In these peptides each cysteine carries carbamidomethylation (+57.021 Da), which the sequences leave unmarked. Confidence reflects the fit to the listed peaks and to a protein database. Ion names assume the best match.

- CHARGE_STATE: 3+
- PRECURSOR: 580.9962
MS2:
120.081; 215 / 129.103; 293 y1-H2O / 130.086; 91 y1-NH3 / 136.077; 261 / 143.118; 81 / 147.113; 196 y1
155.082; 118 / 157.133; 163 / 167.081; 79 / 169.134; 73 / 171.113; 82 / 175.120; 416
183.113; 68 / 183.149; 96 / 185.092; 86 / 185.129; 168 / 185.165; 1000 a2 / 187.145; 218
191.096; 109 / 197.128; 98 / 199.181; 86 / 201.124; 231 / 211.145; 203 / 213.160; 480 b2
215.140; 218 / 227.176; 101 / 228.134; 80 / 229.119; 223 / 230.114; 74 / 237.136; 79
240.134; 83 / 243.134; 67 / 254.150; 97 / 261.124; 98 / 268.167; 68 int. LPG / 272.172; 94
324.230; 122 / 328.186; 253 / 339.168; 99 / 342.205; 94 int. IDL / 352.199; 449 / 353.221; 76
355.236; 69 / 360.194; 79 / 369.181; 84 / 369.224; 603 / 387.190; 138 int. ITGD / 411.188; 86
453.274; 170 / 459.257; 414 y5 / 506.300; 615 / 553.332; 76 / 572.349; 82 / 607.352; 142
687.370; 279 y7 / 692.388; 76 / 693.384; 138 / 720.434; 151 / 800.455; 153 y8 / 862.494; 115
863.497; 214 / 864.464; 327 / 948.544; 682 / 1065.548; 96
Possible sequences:
1. IVITGDITQIDLPGGTK (fairly confident)
Modified residues: none; Formula: C77H133N19O26; Calculated monoisotopic mass: 1739.9669 Da; Precursor error: -0.1 ppm; Protein: PhoH-like protein (ybeZ2, A0ABY3Z6W7); Position in protein: 270-286; Taxon: Streptomyces rimosus; Neutral mass: 1739.967 Da; Residues the ladder does not order: I1-V2, I3-Q9, D11-L12, P13-T16

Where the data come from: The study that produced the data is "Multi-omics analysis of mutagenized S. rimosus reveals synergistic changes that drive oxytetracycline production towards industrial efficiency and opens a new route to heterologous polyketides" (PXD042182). Organism: Streptomyces rimosus subsp. rimosus. Sample conditions: material: cells. Peptides were produced with trypsin as the protease. The mass spectrometer used for acquisition was Q Exactive HF. Where isotope peaks gave a fragment's charge, it was converted to its singly charged m/z.